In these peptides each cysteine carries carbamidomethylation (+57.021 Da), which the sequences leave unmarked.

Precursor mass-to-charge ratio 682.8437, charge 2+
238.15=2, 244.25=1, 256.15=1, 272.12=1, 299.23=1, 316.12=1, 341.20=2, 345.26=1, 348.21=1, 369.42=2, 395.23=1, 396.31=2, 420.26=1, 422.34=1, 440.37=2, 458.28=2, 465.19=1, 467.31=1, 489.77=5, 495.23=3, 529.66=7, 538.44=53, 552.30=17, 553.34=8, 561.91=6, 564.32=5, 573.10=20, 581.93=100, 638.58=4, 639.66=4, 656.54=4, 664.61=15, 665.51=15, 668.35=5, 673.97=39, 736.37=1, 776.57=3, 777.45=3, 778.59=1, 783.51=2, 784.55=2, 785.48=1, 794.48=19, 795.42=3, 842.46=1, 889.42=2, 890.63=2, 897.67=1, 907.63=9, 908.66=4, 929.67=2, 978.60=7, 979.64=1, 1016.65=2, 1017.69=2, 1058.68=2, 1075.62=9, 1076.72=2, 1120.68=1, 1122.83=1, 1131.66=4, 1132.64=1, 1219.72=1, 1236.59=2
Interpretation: SDSPALNKGFNSK (0.99)
Molecular formula: C58H93N17O21 | Calculated monoisotopic mass: 1363.6732 Da | Error: -0.3 ppm | Backbone bonds with an ion: 10 of 12 | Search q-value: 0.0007 | Species: Staphylococcus aureus | Residues the ladder does not order: N7-K8, S12-K13
Assignments: 458.28 is b5, 489.77 is y9++, 495.23 is y4, 538.44 is y10++, 552.30 is y5, 573.10 is y11-H2O++, 581.93 is y11++, 639.66 is y12++, 668.35 is b7-NH3, 673.97 is precursor-H2O++, 776.57 is y7-H2O, 777.45 is y7-NH3, 778.59 is y7-NH3 M+1, 794.48 is y7, 890.63 is y8-NH3, 907.63 is y8, 908.66 is y8 M+1, 978.60 is y9, 979.64 is y9 M+1, 1017.69 is b10, 1075.62 is y10, 1076.72 is y10 M+1, 1131.66 is b11, 1132.64 is b11 M+1

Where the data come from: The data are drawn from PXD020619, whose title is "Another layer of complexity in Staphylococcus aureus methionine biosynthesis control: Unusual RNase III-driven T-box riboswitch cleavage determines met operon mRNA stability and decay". Species sampled: Staphylococcus aureus subsp. aureus str. Newman. Recorded for this sample: strain: Newman; material: cells; medium: chemically defined medium without methionine; treatment: methionine addition after methionine deprivation; dose: 10 mM methionine. Digestion: trypsin. Fragment tolerance: 0.5 m/z.